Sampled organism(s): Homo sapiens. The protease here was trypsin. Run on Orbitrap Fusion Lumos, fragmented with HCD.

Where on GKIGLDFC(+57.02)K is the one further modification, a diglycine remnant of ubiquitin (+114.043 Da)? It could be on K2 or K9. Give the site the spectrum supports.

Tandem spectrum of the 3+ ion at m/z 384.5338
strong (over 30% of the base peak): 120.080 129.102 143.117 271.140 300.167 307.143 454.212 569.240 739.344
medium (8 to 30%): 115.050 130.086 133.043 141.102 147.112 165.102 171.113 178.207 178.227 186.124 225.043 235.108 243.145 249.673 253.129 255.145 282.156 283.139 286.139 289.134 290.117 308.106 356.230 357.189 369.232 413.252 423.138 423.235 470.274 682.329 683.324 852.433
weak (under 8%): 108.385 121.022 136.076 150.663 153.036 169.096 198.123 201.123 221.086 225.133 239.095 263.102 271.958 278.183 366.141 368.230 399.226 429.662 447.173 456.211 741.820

y2 at 307.143, y4 at 569.240 and y6 at 739.344 can be matched with the modification on K2, but not with it on K9. The residue carrying it is K2: GK(+114.04)IGLDFC(+57.02)K.

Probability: 99%
Peak annotations:
y2	307.143
y4	569.240
y6	739.344
y3	454.212
IG-28 internal	143.117
b2	300.167
y1-18	129.102
immonium F	120.080
immonium C(cam)	133.043
IG internal	171.113
b2-17	283.139
y5	682.329
b3	413.252
DF-28 internal	235.108
y1	147.112
b4	470.274
GLD internal	286.139
y2-18	289.134
FC(+57.02) internal	308.106
K(+114.04)I internal	356.230
y2-17	290.117
b2-18	282.156
b7^2+	423.235
DFC(+57.02) internal	423.138
y7	852.433
y1-17	130.086
DF internal	263.102
b3-18^2+	198.123
IGLD internal	399.226